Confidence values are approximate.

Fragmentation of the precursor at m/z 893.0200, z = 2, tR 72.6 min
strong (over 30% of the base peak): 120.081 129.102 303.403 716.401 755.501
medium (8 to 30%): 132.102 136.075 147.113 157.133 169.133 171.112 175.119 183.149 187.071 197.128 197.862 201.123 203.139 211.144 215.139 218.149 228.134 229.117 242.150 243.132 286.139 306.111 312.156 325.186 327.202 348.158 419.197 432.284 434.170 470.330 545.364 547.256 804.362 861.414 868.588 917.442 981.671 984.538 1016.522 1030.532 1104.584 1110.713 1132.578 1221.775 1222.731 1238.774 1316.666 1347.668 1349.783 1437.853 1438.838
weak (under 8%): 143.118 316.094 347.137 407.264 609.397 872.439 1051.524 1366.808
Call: ISM[Oxidation]AQQELIPILTLAK (45%) or ISM[Oxidation]AQQELIPILTIAK (45%)
The sequence fits with Ile and with Leu.
Fragment ions (best match): y7 = 755.501; y1-H2O = 129.102; y11 = 1238.774; y10 = 1110.713; y9 = 981.671; y8 = 868.588; y1 = 147.113; y4 = 432.284; y5 = 545.364; b3 = 348.158; b2 = 201.123; b7 = 804.362; b8 = 917.442; internal IP = 211.144; internal IP-CO = 183.149; y2 = 218.149; y13 = 1437.853; b4 = 419.197; internal LT = 215.139; b5 = 547.256; internal SM[Oxidation]A = 306.111; internal SM[Oxidation]AQ = 434.170; internal LT-H2O = 197.128; b9 = 1030.532; y12-NH3 = 1349.783; internal EL = 243.132; y12 = 1366.808; internal PILTLA = 609.397; internal M[Oxidation]AQ = 347.137

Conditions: Digestion was done with trypsin. Fragmentation = HCD.